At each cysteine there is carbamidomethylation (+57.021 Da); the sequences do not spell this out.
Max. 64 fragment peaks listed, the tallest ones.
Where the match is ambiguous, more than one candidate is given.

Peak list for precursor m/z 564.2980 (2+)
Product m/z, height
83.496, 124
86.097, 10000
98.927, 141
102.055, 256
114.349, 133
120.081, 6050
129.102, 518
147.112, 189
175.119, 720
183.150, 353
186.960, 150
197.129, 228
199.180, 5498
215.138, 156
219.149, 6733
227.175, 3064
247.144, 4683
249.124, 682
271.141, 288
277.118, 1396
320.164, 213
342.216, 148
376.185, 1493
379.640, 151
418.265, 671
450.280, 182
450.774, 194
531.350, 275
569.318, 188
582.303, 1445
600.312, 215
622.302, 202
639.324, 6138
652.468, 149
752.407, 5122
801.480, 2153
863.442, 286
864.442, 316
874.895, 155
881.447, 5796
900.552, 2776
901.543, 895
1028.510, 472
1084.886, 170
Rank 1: VFEIGPYFR (confident)
Modifications: none | Theoretical neutral mass: 1126.5811 Da | Matched intensity: 73% | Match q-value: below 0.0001 | Protein match: Aspartate--tRNA(Asp) ligase (aspS1, A0A060HLS2) | Species: Nitrososphaera viennensis | Precursor neutral mass: 1126.581 Da
Fragment ions:
* 86.097 = imm. L/I
* 102.055 = imm. E
* 120.081 = imm. F
* 175.119 = y1
* 219.149 = a2
* 247.144 = b2
* 249.124 = internal-FE-CO
* 277.118 = internal-FE
* 320.164 = y5^2
* 376.185 = b3
* 582.303 = y4
* 622.302 = y5-NH3
* 639.324 = y5
* 752.407 = y6
* 863.442 = y7-H2O
* 864.442 = y7-H2O+i
* 881.447 = y7
* 1028.510 = y8

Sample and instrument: The sample under study is from Nitrososphaera viennensis EN76. Experimental condition: strain: EN76; material: cells; treatment: copper limitation (TETA chelator); time: 13 days; extract: TRIzol protein extract. Protease used: trypsin. The mass spectrometer used for acquisition was Q Exactive Plus. Multiply charged fragments may be listed at their singly charged m/z, since the data were charge-deconvoluted.